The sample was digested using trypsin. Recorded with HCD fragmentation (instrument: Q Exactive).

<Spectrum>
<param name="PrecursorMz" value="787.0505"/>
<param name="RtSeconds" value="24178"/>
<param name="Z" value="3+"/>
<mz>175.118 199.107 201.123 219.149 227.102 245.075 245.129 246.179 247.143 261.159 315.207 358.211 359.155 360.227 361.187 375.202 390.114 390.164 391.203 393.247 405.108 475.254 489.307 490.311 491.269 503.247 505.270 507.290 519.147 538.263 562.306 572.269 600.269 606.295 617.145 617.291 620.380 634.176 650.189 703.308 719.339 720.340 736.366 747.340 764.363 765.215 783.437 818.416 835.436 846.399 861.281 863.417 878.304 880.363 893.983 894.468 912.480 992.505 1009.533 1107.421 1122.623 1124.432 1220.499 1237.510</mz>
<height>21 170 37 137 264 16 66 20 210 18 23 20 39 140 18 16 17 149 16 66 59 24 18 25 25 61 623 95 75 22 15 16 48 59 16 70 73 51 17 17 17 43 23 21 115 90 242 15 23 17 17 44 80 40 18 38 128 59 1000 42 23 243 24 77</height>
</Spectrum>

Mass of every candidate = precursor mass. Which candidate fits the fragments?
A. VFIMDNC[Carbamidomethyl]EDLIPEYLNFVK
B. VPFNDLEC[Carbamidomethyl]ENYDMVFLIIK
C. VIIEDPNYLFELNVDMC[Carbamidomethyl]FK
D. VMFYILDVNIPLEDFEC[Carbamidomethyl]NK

Option A. Number of matched b and y ions: 17 for A, 0 for B, 0 for C and 1 for D.

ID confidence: 0.99
Fragment matches: {"y2": 246.179, "y3": 393.247, "y4": 507.290, "y5": 620.380, "y6": 783.437, "y7": 912.480, "y8": 1009.533, "y8^2": 505.270, "y9": 1122.623, "b2": 247.143, "b3": 360.227, "b4": 491.269, "b5": 606.295, "b6": 720.340, "b7": 880.363, "b9": 1124.432, "b10": 1237.510, "y7-H2O": 894.468, "y8-NH3": 992.505, "b6-NH3": 703.308, "b9-NH3": 1107.421, "b10-NH3": 1220.499, "a2": 219.149, "int. PE-CO": 199.107, "int. PE": 227.102, "int. ED": 245.075, "int. IM": 245.129, "int. FI": 261.159, "int. NFV": 361.187, "int. LNF": 375.202, "int. PEY": 390.164, "int. C[Carbamidomethyl]ED": 405.108, "int. IPEY": 503.247, "int. DNC[Carbamidomethyl]E": 519.147, "int. YLNF": 538.263, "int. PEYLN": 617.291, "int. PEYLNF": 764.363}